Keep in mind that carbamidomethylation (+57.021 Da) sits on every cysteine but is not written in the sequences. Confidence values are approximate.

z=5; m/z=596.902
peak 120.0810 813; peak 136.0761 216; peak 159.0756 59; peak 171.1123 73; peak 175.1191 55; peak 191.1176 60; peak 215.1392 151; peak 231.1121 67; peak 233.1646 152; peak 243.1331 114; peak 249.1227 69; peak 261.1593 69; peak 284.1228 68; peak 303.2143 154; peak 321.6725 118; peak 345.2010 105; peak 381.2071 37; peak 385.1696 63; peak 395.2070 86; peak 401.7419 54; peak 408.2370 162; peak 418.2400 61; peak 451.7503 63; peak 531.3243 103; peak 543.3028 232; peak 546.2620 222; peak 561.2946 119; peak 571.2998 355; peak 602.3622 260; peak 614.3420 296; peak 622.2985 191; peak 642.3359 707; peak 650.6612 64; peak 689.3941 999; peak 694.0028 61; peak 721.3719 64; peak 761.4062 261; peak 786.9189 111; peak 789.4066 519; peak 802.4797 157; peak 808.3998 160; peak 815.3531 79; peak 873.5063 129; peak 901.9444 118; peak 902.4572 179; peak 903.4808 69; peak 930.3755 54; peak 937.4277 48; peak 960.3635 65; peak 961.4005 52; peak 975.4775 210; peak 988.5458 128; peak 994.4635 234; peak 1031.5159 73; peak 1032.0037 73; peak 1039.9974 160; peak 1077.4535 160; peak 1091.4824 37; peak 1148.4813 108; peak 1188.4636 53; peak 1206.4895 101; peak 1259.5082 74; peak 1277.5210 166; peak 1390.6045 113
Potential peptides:
* RPPGYAFLEFDDERDALDAISALDRK | 99%
Elemental formula: C132H202N36O43
Explained intensity: 71%
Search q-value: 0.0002
Neutral mass: 2979.474 Da
Stretches of unproven order: R1-G4, E13-L17, R25-K26
What each peak is: 689.39 [y6] | 120.08 [immonium F] | 642.34 [b6] | 789.41 [b7] | 571.30 [b5] | 614.34 [a6] | 761.41 [a7] | 602.36 [y5] | 543.30 [a5] | 136.08 [immonium Y] | 975.48 [y17 2+] | 408.24 [b4] | 1040.00 [y18 2+] | 802.48 [y7] | 303.21 [y2] | 233.16 [int. FL-CO] | 215.14 [int. LE-CO] | 873.51 [y8] | 988.55 [y9] | 321.67 [b6 2+] | 901.94 [y16 2+] | 243.13 [int. LE] | 786.92 [y14 2+] | 345.20 [y6 2+] | 531.32 [y4] | 395.21 [b7 2+] | 1031.52 [b9] | 261.16 [int. FL] | 650.66 [y17 3+] | 451.75 [b8 2+] | 418.24 [y3] | 159.08 [int. SA] | 401.74 [y7 2+]

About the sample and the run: Sample source (organism): Arabidopsis thaliana. Sample conditions: strain: Col-0; extract: anti-FLAG immunoprecipitation of pupylated proteins. The protease used was trypsin. Mass spectrometer: Orbitrap Fusion Lumos. Fragmentation method: HCD.